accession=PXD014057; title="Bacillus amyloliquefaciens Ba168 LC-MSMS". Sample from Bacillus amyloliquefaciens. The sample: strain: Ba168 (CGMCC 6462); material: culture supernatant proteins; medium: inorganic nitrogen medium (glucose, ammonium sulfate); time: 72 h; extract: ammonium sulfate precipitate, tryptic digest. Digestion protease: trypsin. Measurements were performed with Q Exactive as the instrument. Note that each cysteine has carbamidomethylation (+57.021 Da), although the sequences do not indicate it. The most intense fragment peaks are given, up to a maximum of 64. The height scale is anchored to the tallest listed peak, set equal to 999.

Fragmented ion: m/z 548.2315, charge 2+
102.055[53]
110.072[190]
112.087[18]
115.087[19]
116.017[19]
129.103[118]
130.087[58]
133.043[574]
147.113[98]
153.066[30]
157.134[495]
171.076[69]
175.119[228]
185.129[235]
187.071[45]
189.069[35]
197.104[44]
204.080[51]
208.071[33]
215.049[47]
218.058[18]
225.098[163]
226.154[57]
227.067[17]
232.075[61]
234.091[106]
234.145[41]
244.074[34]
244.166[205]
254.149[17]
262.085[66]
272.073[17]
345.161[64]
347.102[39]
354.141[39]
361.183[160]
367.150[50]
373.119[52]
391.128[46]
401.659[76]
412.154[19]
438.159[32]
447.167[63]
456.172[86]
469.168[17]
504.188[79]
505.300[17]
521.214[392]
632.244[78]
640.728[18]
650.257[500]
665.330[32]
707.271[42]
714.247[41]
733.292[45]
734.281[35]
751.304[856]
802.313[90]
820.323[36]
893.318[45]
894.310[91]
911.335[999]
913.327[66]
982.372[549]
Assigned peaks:
y1 +R: 175.12
y3 +GE: 361.18
y4 +C: 521.21
y5 +E: 650.26
y6 +T: 751.30
y7 +C: 911.34
y7++: 456.17
y8 +A: 982.37
b2 +LA: 185.13
b3 +C: 345.16
y4-NH3: 504.19
y5-H2O: 632.24
y6-H2O: 733.29
y6-NH3: 734.28
y6-H2O++: 367.15
y7-H2O: 893.32
y7-NH3: 894.31
y7-H2O++: 447.17
a2: 157.13
internal GE: 187.07
internal AC-CO: 204.08
internal CG: 218.06
internal AC: 232.08
internal CT-CO: 234.09
internal CT-H2O: 244.07
internal CT: 262.09
internal ECG: 347.10
internal CTE-H2O: 373.12
internal CTE: 391.13
imm E: 102.06
imm R-NH3: 112.09
imm C(cam): 133.04
Best hit: LACTECGER
Conf.: 99%
Other candidates: none in contention
Formula: C41H70N14O17S2 | Matched intensity: 77% | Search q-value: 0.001 | From protein: Large ribosomal subunit protein bL33 (rpmG, A0A9Q3LGZ0) | Protein positions: 7-15 | Protein's organism: Bacillus amyloliquefaciens | Cleavage: one end was not made by the enzyme